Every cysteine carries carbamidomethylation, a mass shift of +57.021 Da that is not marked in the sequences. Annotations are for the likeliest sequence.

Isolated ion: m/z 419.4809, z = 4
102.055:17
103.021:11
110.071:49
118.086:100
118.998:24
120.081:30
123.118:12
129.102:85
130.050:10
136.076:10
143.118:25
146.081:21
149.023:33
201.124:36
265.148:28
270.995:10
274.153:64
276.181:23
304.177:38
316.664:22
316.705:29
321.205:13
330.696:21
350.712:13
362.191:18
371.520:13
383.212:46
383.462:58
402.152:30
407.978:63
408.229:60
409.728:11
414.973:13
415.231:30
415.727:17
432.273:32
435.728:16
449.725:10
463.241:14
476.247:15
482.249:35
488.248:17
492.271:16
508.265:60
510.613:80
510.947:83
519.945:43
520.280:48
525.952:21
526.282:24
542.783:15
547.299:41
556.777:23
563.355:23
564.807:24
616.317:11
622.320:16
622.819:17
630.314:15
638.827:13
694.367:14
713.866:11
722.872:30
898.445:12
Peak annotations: y1 118.086 | y5 563.355 | y6++ 350.712 | y7++ 415.231 | y9++ 508.265 | y10++ 564.807 | y11++ 622.320 | b2 304.177 | b3 432.273 | b4 547.299 | b4++ 274.153 | b5++ 330.696 | b8++ 488.248 | b9++ 556.777 | b9+++ 371.520 | b10++ 630.314 | b11++ 694.367 | b11+++ 463.241 | b12++ 722.872 | b12+++ 482.249 | b13+++ 519.945 | b4-H2O++ 265.148 | b12-H2O++ 713.866 | a2 276.181 | prec-H2O++++ 414.973 | imm E 102.055 | imm H 110.071 | imm F 120.081 | b13+++ isotope 520.280 | y11++ isotope 622.819
Candidate peptides:
#1 RFKDLGEEHFKGLV - 0.99
PTMs: none
Theoretical neutral mass: 1673.8889 Da
Intensity explained: 48%
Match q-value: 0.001
From protein: Albumin (ALB, P02769)
Protein positions: 34-47
Stretches of unproven order: R1-F2, G6-E7

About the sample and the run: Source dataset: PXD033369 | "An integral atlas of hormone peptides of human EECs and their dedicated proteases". Origin (species): Homo sapiens. Recorded for this sample: genotype: CPE knockout. Protease digestion: not performed. The peptides were measured on Orbitrap Exploris 480.